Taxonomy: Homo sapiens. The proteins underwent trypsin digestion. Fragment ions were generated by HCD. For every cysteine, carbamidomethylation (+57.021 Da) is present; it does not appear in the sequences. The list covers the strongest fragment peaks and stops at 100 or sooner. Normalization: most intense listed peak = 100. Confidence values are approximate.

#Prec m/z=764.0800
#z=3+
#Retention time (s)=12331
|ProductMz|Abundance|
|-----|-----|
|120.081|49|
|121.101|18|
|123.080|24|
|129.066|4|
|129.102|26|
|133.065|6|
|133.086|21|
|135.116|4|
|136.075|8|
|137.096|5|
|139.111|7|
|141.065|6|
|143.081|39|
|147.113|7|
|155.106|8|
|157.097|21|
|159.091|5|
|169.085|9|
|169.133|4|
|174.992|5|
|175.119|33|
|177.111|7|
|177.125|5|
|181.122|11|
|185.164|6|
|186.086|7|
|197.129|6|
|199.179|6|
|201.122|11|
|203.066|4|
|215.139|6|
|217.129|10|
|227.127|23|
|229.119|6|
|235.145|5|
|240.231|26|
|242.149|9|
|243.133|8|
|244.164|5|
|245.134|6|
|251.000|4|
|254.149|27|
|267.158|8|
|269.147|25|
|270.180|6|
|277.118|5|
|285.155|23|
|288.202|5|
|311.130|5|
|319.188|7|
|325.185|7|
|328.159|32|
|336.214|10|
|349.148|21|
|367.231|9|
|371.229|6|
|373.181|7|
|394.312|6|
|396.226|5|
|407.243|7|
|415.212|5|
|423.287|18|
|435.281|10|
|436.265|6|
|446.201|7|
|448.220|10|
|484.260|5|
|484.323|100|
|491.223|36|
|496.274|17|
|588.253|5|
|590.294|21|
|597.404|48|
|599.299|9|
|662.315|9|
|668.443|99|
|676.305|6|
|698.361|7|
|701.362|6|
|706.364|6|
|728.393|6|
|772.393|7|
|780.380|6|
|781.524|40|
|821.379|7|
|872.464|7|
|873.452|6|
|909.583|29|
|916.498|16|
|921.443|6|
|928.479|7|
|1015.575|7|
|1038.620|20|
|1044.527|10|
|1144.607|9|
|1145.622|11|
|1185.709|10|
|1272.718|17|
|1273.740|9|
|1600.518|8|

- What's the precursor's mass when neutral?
  First m/z − 1.00728, then × 3: 2289.218 Da.

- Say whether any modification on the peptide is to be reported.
  Yes, the peptide is modified: carbamylation on the N-terminus.

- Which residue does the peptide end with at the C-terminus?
  Arginine, symbol R.

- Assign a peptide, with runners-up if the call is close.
  1. [Carbamyl]-VGQYVVDLTSFEQLALPVLR (99%)

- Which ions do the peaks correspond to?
  imm F = 120.081, imm Y = 136.075, b_1 = 143.081, int PV-CO = 169.133, y_1 = 175.119, int GQ = 186.086, int PV = 197.129, int DL-CO = 201.122, int LT = 215.139, int DL = 229.119, int QL = 242.149, int FE = 277.118, y_2 = 288.202, b_3-NH3 = 311.130, b_3 = 328.159, int GQY = 349.148, int GQYV = 448.220, y_4 = 484.323, b_4 = 491.223, b_5 = 590.294, y_5 = 597.404, y_6 = 668.443, y_7 = 781.524, y_8 = 909.583, y_9 = 1038.620, p 2+ = 1145.622, y_10 = 1185.709, y_11 = 1272.718

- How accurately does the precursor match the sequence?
  Compared with the calculated m/z (764.0862), the error amounts to -8.2 ppm.

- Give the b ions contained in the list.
  b1, b3, b4 and b5.